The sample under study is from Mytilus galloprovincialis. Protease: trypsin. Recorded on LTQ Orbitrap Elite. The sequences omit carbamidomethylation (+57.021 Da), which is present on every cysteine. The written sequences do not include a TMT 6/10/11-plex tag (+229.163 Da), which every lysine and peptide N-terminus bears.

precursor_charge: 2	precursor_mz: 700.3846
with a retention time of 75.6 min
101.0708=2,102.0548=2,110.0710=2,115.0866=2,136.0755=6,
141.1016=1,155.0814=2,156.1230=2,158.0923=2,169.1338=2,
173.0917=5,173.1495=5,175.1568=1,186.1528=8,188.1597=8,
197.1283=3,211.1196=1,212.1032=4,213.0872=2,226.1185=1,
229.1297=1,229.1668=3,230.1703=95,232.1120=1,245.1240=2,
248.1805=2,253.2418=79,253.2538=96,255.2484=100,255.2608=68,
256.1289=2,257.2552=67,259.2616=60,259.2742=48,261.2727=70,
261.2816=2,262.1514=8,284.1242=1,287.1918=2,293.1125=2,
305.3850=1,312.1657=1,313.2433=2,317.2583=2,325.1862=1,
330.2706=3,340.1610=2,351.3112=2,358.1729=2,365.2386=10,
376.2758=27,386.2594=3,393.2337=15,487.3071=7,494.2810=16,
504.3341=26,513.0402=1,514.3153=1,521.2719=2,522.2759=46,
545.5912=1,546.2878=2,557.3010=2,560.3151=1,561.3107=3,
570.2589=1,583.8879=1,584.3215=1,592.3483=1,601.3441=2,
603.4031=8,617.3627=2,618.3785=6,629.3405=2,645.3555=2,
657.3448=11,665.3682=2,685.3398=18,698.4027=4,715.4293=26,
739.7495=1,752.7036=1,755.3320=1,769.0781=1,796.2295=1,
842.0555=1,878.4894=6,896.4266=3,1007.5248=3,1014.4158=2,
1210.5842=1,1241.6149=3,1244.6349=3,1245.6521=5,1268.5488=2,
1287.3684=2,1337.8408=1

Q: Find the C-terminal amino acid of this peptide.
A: Lysine, symbol K.

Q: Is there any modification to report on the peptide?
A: Nope.

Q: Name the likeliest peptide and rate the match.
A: YEYPNQK 99%

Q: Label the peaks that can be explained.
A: imm(Q) (101.0708), imm(E) (102.0548), imm(Y) (136.0755), intact tag (230.1703), internal PNQ (340.1610), a1 (365.2386), y1 (376.2758), b1 (393.2337), y2-NH3 (487.3071), a2 (494.2810), y2 (504.3341), b2 (522.2759), y3 (618.3785), a3 (657.3448), b3 (685.3398), y4-NH3 (698.4027), y4 (715.4293), y5 (878.4894), b5 (896.4266)

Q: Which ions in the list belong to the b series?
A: b1, b2, b3 and b5.

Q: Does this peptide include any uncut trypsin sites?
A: Count: 0.

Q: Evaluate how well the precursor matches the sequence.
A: Against the calculated m/z of 700.3847, the error is -0.2 ppm.